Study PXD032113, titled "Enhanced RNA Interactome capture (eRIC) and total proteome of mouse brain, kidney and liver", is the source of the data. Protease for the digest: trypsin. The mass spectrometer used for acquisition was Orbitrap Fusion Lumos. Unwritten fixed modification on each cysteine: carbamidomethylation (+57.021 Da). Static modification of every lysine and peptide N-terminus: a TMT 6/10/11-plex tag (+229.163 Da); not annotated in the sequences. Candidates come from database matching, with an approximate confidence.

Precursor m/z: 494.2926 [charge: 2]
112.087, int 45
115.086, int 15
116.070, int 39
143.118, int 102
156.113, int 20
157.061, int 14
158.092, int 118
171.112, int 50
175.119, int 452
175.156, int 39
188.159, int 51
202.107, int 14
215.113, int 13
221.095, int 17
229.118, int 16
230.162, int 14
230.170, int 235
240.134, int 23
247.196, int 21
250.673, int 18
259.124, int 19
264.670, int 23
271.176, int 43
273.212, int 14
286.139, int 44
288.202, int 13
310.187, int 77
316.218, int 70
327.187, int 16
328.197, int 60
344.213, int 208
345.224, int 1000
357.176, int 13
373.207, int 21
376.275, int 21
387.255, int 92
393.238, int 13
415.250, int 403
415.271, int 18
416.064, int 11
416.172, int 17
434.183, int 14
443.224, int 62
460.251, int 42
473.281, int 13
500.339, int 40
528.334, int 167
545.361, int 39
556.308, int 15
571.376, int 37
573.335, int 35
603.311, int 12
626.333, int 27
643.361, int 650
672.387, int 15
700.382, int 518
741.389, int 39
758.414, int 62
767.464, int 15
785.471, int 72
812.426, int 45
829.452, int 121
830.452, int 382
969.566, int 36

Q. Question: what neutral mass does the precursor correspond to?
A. M = (m/z − 1.00728) × 2 = 986.571 Da.

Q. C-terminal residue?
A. R (arginine).

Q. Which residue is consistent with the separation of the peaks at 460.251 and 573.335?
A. Spacing 113.084 -> leucine or isoleucine (L/I), residue mass 113.084.

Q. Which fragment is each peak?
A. 175.119 is y1, 288.202 is y2, 345.224 is y3, 460.251 is y4, 573.335 is y5, 344.213 is b1, 415.250 is b2, 528.334 is b3, 643.361 is b4, 700.382 is b5, 158.092 is y1-NH3, 271.176 is y2-NH3, 328.197 is y3-NH3, 443.224 is y4-NH3, 556.308 is y5-NH3, 626.333 is b4-NH3, 316.218 is a1, 387.255 is a2, 500.339 is a3, 672.387 is a5, 143.118 is int GI-CO, 171.112 is int GI, 229.118 is int LN[+0.9840], 286.139 is int LN[+0.9840]G, 357.176 is int ALN[+0.9840]G, 112.087 is Imm-R-NH3, 230.170 is tag ion

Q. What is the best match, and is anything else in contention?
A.
1. NALN[+0.9840]GIR [99%]

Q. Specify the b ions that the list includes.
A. b1, b2, b3, b4 and b5.

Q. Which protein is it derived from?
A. RNA-binding protein with multiple splicing (Rbpms, Q9WVB0), residues 79 to 85 (shared; other genes: 1).